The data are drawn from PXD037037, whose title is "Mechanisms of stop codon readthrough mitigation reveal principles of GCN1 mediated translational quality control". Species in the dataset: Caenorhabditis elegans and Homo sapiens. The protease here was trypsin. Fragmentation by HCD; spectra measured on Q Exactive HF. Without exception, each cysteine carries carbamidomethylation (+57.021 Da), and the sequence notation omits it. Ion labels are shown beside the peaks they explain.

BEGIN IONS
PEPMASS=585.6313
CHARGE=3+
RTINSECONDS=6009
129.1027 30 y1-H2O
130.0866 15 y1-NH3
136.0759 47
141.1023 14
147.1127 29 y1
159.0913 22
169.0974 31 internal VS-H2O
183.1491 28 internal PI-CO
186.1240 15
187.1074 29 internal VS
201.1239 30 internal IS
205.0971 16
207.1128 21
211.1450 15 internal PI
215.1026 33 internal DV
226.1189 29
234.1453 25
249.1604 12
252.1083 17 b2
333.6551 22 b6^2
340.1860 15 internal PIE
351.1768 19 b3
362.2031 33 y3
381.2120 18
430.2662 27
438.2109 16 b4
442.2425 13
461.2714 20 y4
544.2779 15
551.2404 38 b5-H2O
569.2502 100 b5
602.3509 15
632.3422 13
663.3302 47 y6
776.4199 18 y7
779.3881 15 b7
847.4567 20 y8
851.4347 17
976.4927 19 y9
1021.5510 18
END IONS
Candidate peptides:
1) HNVSMPIEAISDVSQK - confident, 99%
PTMs: none; Formula: C74H123N21O26S; Mass error: +3.0 ppm; Cleavages seen: 12 of 15; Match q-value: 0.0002; Source protein: Protein containing ALS2cr12 (ALS2CR12) signature (B0507.8, Q22882); Residues the ladder does not order: H1-N2, S11-D12, S14-Q15